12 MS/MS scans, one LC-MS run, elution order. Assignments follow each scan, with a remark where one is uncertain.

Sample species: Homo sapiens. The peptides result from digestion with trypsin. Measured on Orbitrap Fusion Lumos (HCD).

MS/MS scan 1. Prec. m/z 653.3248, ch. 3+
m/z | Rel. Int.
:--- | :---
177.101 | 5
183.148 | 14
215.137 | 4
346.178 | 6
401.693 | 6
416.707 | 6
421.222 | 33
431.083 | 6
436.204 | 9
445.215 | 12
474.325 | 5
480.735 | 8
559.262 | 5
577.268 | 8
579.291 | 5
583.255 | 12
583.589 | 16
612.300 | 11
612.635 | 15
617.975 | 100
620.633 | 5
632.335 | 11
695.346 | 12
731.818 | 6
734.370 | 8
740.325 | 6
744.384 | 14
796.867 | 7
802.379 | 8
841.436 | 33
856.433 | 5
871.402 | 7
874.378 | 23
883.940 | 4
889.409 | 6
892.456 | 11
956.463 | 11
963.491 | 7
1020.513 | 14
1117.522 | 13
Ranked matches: {"[+57.0215]-IPHGDPQSLDPPEVSNAK": 0.20, "IPH[+57.0215]GDPQSLDPPEVSNAK": 0.15}
The fragments leave the site open.
Identified fragments (top candidate):
m/z 401.693: b7^2
m/z 421.222: y8^2
m/z 436.204: b8-18^2
m/z 559.262: b10^2
m/z 577.268: b5
m/z 744.384: y7
m/z 802.379: b7
m/z 841.436: y8
m/z 871.402: b8-18
m/z 889.409: b8
m/z 956.463: y9
m/z 1117.522: b10

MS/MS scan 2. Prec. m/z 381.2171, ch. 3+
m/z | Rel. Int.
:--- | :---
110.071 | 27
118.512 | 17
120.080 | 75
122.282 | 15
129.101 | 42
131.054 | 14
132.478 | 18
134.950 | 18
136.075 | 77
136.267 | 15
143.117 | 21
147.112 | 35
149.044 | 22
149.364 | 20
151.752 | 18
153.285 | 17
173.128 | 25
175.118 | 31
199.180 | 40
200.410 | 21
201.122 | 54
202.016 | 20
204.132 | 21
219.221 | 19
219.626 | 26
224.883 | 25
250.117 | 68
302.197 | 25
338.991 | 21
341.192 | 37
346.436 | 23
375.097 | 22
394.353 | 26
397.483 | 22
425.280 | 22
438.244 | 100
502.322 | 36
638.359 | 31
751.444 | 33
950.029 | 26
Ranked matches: {"NYLLSLPH[+57.0215]K": 0.75}
Identified fragments:
m/z 110.071: immonium H
m/z 129.101: y1-18
m/z 136.075: immonium Y
m/z 147.112: y1
m/z 219.626: y3^2
m/z 250.117: a2
m/z 341.192: y2
m/z 438.244: y3
m/z 638.359: y5
m/z 751.444: y6

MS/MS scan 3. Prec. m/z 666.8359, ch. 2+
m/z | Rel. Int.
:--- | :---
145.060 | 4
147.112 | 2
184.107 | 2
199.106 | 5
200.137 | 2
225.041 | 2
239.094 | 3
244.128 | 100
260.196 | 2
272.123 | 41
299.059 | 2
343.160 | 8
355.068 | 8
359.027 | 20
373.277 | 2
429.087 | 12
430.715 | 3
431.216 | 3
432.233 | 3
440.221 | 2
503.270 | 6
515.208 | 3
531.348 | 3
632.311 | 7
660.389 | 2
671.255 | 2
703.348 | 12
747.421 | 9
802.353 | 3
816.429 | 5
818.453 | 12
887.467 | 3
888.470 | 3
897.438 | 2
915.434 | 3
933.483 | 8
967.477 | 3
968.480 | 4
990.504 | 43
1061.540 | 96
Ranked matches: {"[+57.0215]-DVAGDASESALLK": 0.60, "D[+57.0215]VAGDASESALLK": 0.10}
The fragments leave the site open.
Identified fragments (top candidate):
m/z 145.060: a1
m/z 147.112: y1
m/z 244.128: a2
m/z 260.196: y2
m/z 272.123: b2
m/z 343.160: b3
m/z 373.277: y3
m/z 515.208: b5
m/z 531.348: y5
m/z 660.389: y6
m/z 747.421: y7
m/z 818.453: y8
m/z 933.483: y9
m/z 990.504: y10
m/z 1061.540: y11

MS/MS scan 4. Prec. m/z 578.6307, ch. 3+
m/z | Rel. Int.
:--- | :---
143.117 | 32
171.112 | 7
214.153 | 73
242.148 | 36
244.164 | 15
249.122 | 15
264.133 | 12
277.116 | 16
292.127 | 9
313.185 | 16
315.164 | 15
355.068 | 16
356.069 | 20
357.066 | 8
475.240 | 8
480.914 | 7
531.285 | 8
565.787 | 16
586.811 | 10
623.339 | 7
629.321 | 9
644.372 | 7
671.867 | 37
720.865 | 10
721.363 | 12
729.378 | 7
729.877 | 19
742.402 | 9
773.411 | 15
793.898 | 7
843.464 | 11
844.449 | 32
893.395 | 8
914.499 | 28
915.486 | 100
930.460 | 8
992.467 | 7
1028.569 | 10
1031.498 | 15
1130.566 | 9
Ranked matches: {"FEDPKFEVIEK[+57.0215]PQA": 0.45, "FEDPKFEVIE[+57.0215]KPQA": 0.30}
The fragments leave the site open.
Identified fragments (top candidate):
m/z 249.122: a2
m/z 277.116: b2
m/z 315.164: y3
m/z 623.339: y10^2
m/z 629.321: y5
m/z 671.867: y11^2
m/z 720.865: y12-17^2
m/z 721.363: y12-17^2+i
m/z 729.378: y12^2
m/z 742.402: y6
m/z 793.898: y13^2
m/z 893.395: b7
m/z 992.467: b8

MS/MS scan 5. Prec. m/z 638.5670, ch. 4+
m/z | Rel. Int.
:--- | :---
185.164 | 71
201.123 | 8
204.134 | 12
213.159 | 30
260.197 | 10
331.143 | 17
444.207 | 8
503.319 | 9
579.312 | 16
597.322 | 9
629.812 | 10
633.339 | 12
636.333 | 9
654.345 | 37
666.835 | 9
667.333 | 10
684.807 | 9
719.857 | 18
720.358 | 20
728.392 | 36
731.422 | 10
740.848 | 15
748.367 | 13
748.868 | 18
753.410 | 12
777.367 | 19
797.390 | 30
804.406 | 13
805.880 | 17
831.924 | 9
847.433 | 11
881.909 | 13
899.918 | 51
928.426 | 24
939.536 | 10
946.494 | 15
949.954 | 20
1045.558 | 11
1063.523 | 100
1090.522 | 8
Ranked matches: {"[+57.0215]-EKEPIVGSTDYGKDEDSAEALLK": 0.15, "EK[+57.0215]EPIVGSTDYGKDEDSAEALLK": 0.05, "E[+57.0215]KEPIVGSTDYGKDEDSAEALLK": 0.05}
The fragments leave the site open.
Identified fragments (top candidate):
m/z 260.197: y2
m/z 444.207: b3
m/z 636.333: b5-18
m/z 654.345: b5
m/z 719.857: y13^2
m/z 720.358: y13^2+i
m/z 731.422: y7
m/z 753.410: b6
m/z 777.367: y14^2
m/z 899.918: y17^2
m/z 1090.522: y10

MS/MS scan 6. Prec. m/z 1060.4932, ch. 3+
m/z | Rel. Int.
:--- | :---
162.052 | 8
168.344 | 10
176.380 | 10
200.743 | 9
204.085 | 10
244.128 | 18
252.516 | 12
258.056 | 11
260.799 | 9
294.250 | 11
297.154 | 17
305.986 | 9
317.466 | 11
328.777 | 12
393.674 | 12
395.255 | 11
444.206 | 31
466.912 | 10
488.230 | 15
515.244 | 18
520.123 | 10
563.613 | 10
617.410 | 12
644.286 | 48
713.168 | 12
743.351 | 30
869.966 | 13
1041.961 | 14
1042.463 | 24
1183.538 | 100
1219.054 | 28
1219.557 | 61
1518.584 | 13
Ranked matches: {"[+57.0215]-VSAEAEVAPVSPEVTQEVVEEHC[+57.0215]ASPEDK": 0.40}
Identified fragments:
m/z 244.128: b2
m/z 297.154: b3-18
m/z 444.206: b4
m/z 488.230: y4
m/z 515.244: b5
m/z 644.286: b6
m/z 743.351: b7
m/z 1041.961: y18^2
m/z 1042.463: y18^2+i
m/z 1183.538: y21^2
m/z 1219.054: y22^2
m/z 1219.557: y22^2+i

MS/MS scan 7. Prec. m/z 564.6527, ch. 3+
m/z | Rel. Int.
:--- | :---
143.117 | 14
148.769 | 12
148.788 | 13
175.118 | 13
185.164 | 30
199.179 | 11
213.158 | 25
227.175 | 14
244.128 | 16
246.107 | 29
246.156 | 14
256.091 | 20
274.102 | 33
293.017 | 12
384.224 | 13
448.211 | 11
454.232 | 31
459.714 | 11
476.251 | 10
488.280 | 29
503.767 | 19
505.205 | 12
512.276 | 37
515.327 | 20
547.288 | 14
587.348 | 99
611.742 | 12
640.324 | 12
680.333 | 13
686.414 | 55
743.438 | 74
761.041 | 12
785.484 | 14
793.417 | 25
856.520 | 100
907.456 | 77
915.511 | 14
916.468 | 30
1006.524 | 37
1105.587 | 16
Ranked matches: {"LLH[+57.0215]DSGLNVVVLEAR": 0.50, "LLHD[+57.0215]SGLNVVVLEAR": 0.15, "[+57.0215]-LLHDSGLNVVVLEAR": 0.05}
The fragments leave the site open.
Identified fragments (top candidate):
m/z 175.118: y1
m/z 185.164: int. VL-28
m/z 199.179: a2
m/z 213.158: int. VL
m/z 227.175: b2
m/z 246.156: y2
m/z 384.224: int. GLNV
m/z 454.232: b8^2
m/z 488.280: y4
m/z 503.767: b9^2
m/z 587.348: y5
m/z 680.333: b6
m/z 686.414: y6
m/z 785.484: y7
m/z 793.417: b7
m/z 907.456: b8
m/z 1006.524: b9
m/z 1105.587: b10

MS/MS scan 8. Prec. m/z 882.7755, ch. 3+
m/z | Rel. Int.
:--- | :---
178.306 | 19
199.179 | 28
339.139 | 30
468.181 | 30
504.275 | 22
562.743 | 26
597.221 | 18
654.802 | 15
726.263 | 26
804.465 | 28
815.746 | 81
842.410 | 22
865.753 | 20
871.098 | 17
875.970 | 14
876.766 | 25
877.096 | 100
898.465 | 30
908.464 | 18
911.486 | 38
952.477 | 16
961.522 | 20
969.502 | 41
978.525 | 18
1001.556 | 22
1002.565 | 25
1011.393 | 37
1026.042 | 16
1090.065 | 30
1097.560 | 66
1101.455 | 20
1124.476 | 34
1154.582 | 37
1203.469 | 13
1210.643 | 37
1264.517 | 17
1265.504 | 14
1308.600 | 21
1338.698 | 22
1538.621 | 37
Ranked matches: {"SNHEEEVADLLAQIQASH[+57.0215]ITVER": 0.70}
Identified fragments:
m/z 339.139: b3
m/z 468.181: b4
m/z 504.275: y4
m/z 562.743: b10^2
m/z 597.221: b5
m/z 654.802: b12^2
m/z 726.263: b6
m/z 815.746: y21^3
m/z 875.970: y15^2
m/z 876.766: precursor-18^3
m/z 877.096: precursor-17^3
m/z 898.465: y7
m/z 911.486: y16^2
m/z 952.477: y8-17
m/z 969.502: y8
m/z 1011.393: b9
m/z 1090.065: y19^2
m/z 1097.560: y9
m/z 1124.476: b10
m/z 1154.582: y20^2
m/z 1210.643: y10
m/z 1308.600: b12
m/z 1338.698: y11

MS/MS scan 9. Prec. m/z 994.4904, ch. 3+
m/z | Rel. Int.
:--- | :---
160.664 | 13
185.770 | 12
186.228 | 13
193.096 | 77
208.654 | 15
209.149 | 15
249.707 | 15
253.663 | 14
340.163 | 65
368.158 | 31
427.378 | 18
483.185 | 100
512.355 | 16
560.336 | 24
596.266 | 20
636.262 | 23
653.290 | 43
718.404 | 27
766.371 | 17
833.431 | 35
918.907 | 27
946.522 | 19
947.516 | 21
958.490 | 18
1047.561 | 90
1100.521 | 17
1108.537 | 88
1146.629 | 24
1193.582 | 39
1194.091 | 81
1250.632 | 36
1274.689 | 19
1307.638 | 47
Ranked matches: {"[+57.0215]-YFDLGLPNRDQTDDQVTIDSALATQK": 0.35}
Identified fragments:
m/z 193.096: a1
m/z 340.163: a2
m/z 368.158: b2
m/z 483.185: b3
m/z 560.336: y5
m/z 596.266: b4
m/z 653.290: b5
m/z 718.404: y7
m/z 766.371: b6
m/z 833.431: y8
m/z 946.522: y9
m/z 1047.561: y10
m/z 1108.537: y20^2
m/z 1146.629: y11
m/z 1193.582: y22^2
m/z 1194.091: y22^2+i
m/z 1274.689: y12
m/z 1307.638: y24^2

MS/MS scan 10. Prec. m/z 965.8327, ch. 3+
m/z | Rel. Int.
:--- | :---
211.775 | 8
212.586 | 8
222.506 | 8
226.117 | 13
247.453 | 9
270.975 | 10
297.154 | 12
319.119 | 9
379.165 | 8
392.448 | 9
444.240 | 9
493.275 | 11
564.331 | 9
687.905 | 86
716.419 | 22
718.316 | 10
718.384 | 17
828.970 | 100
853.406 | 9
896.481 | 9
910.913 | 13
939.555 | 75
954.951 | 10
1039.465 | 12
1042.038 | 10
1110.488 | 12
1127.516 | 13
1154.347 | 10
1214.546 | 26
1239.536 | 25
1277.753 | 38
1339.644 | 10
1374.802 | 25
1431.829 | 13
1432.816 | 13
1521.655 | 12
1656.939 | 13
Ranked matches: {"EQEPAQLN[+0.9840]GAAEPGAGPPQLPEALLLQR": 0.80}
Identified fragments:
m/z 226.117: int. PQ
m/z 297.154: int. PAQ
m/z 687.905: y12^2
m/z 716.419: y13^2
m/z 828.970: y16^2
m/z 939.555: y8
m/z 1039.465: b10
m/z 1042.038: y21-17^2
m/z 1110.488: b11
m/z 1239.536: b12
m/z 1277.753: y11
m/z 1374.802: y12
m/z 1431.829: y13
m/z 1521.655: b16
m/z 1656.939: y16

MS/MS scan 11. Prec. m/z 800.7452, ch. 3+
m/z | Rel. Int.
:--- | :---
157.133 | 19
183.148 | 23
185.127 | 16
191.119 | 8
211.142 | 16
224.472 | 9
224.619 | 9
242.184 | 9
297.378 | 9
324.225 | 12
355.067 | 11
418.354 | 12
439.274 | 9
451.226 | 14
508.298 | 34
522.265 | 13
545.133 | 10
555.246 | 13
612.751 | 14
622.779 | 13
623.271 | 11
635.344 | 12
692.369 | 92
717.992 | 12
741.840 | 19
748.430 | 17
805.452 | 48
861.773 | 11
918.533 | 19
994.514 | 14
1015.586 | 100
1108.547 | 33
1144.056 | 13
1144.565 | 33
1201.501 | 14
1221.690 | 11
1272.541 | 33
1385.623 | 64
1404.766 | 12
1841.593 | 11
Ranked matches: {"IAN[+0.9840]DNSLNHEYLPILGLAEFR": 0.35, "IANDNSLN[+0.9840]HEYLPILGLAEFR": 0.30, "IANDN[+0.9840]SLNHEYLPILGLAEFR": 0.30}
The fragments leave the site open.
Identified fragments (top candidate):
m/z 157.133: a2
m/z 183.148: int. LP-28
m/z 185.127: b2
m/z 211.142: int. LP
m/z 324.225: int. LPI
m/z 451.226: y3
m/z 508.298: y9^2
m/z 522.265: y4
m/z 555.246: b10^2
m/z 635.344: y5
m/z 692.369: y6
m/z 741.840: b13^2
m/z 805.452: y7
m/z 918.533: y8
m/z 1015.586: y9
m/z 1108.547: y19^2
m/z 1144.056: y20^2
m/z 1144.565: y20^2+i
m/z 1272.541: b11
m/z 1385.623: b12

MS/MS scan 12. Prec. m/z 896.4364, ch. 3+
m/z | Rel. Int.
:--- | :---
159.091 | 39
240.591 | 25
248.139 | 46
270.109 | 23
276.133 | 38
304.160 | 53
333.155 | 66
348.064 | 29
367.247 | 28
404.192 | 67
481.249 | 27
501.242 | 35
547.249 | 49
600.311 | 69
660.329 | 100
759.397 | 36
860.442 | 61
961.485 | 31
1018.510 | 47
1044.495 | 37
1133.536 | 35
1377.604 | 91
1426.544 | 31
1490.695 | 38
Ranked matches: {"[+57.0215]-AFGAPVPSVQWLDEDGTTVLQDER": 0.75}
Identified fragments:
m/z 159.091: immonium W
m/z 248.139: a2
m/z 276.133: b2
m/z 304.160: y2
m/z 333.155: b3
m/z 404.192: b4
m/z 481.249: y8^2
m/z 501.242: b5
m/z 547.249: y4
m/z 600.311: b6
m/z 660.329: y5
m/z 759.397: y6
m/z 860.442: y7
m/z 961.485: y8
m/z 1018.510: y9
m/z 1044.495: y18^2
m/z 1133.536: y10
m/z 1377.604: y12
m/z 1490.695: y13